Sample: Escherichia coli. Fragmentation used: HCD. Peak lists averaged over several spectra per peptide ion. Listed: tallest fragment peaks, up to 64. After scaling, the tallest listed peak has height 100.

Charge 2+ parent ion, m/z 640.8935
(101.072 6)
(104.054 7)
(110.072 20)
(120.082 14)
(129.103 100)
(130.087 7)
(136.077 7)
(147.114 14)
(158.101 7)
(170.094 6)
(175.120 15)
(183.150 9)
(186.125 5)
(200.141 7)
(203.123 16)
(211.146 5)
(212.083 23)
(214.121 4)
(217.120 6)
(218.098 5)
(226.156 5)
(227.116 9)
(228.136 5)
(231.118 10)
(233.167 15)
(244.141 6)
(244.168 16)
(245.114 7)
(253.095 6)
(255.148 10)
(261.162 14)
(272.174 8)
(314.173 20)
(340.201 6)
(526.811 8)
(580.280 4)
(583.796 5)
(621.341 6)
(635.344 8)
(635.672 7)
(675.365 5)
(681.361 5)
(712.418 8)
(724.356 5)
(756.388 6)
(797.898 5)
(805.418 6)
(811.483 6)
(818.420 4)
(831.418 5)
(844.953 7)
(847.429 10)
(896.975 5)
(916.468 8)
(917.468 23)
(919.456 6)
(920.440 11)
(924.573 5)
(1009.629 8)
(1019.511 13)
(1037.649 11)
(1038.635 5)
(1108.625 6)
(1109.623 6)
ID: SRLLVAAQAVPR
Reliability: probable, 90%
PTMs: none | Molecular formula: C56H101N19O15 | Calculated monoisotopic mass: 1279.7725 Da | Share of listed intensity explained: 16% | Backbone bonds with an ion: 6 of 11 | Order not fixed by the main ion series: S1-R2, A6-V10
Annotation:
imm Q	101.072
y(1)	175.120
b(2)-NH3	227.116
b(2)	244.141
y(2)-NH3	255.148
y(2)	272.174
b(3)-NH3	340.201
y(7)	712.418
y(8)	811.483
y(9)	924.573
b(10)	1009.629
y(10)	1037.649
y(10) isotope	1038.635